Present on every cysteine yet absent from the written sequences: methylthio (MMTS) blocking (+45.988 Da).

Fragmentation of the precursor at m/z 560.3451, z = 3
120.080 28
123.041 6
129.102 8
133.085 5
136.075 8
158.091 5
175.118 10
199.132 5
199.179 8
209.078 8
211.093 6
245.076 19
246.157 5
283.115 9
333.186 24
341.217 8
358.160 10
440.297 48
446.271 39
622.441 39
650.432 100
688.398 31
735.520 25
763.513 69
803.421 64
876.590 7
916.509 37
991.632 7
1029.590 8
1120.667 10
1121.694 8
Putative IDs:
1) RGILPIILDELISAR (0.99)
Error: -0.4 ppm; Share of listed intensity explained: 84%; Cleavages seen: 10 of 14; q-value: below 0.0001; Species: Saccharomyces cerevisiae
Explained peaks: 158.091 y1-NH3; 175.118 y1; 245.076 int DE; 246.157 y2; 333.186 y3; 358.160 int LDE; 440.297 b4; 446.271 y4; 622.441 a6; 650.432 b6; 688.398 y6; 735.520 a7; 763.513 b7; 803.421 y7; 876.590 b8; 916.509 y8; 991.632 b9; 1029.590 y9; 1120.667 b10

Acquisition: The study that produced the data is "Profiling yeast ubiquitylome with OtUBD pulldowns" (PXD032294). Sample organism: Saccharomyces cerevisiae. Sample conditions: material: whole cell lysate, affinity pulldown eluate; medium: YPD; time: mid-exponential phase. Enzyme used for proteolysis: trypsin. MS instrument: Q Exactive.